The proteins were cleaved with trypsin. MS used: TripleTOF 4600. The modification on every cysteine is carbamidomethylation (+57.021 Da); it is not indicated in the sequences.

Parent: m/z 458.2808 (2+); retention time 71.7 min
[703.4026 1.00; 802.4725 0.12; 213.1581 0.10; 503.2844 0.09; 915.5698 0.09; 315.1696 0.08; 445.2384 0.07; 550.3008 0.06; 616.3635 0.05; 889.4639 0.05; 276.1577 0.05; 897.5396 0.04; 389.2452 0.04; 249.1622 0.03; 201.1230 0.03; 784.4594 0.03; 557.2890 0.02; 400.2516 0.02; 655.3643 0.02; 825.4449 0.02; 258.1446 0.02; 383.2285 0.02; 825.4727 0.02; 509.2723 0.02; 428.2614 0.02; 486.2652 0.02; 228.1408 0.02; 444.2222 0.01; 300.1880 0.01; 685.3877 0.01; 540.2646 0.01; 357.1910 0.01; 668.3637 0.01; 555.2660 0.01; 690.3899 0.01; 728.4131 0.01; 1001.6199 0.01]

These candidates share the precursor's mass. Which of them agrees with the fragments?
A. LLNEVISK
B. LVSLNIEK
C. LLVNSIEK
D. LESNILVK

LVSLNIEK, choice B.

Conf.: confident
Peak annotations: y2 +EK 276.1577; y3 +I 389.2452; y4 +N 503.2844; y5 +L 616.3635; y6 +S 703.4026; y7 +V 802.4725; b2 +LV 213.1581; b3 +S 300.1880; y2-H2O 258.1446; y4-NH3 486.2652; y6-H2O 685.3877; y7-H2O 784.4594; internal SL 201.1230; internal SLN 315.1696